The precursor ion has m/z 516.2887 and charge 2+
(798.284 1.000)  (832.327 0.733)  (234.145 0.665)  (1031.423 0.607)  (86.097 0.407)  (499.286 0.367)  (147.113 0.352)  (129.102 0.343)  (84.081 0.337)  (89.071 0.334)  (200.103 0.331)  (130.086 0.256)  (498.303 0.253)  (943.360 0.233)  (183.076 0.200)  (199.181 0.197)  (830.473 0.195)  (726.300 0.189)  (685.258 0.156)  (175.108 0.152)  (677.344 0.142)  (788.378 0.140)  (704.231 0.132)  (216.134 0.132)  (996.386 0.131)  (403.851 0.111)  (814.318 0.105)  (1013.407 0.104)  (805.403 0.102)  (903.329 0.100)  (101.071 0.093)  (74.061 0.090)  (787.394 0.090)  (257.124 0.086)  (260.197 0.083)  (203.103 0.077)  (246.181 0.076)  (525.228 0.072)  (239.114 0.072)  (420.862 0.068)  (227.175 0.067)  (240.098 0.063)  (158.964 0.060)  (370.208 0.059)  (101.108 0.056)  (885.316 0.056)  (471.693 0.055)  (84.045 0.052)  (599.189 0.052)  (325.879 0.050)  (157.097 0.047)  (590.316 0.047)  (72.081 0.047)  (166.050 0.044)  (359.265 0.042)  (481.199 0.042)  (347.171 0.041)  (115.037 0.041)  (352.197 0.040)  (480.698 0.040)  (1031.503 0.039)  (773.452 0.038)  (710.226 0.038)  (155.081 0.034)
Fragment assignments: 147.11 is y1 | 246.18 is y2 | 590.32 is y6 | 677.34 is y7 | 805.40 is y8 | 227.18 is b2 | 499.29 is b5 | 129.10 is y1-H2O | 130.09 is y1-NH3 | 787.39 is y8-H2O | 788.38 is y8-NH3 | 199.18 is a2 | 72.08 is immonium V | 84.05 is immonium E-H2O | 84.08 is immonium K-NH3 | 86.10 is immonium L/I | 101.07 is immonium Q | 101.11 is immonium K
Possible identities:
  ILQSGSAEVK (very high)
Modified residues: none
Theoretical neutral mass: 1030.5659 Da
Precursor mass error: -2.9 ppm
Matched intensity: 30%
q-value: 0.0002
Source protein: Biotin carboxyl carrier protein of putative acetyl-CoA/ propionyl-CoA carboxylase (accA, A0A060HPY2)
Residues: 59-68
Organism: Nitrososphaera viennensis
Precursor neutral mass: 1030.563 Da

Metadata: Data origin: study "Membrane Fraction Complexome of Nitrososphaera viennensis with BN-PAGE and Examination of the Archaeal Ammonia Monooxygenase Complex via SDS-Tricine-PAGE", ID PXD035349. Organism of origin: Nitrososphaera viennensis EN76. The sample: strain: EN76; material: membrane fraction; medium: freshwater medium with ammonium chloride and pyruvate; setting: continuous bioreactor culture; extract: n-dodecyl-beta-D-maltoside solubilised membrane proteins, gel bands. Proteolysis was carried out with trypsin. These spectra were measured on Q Exactive HF. Multiply charged fragments may be listed at their singly charged m/z, since the data were charge-deconvoluted.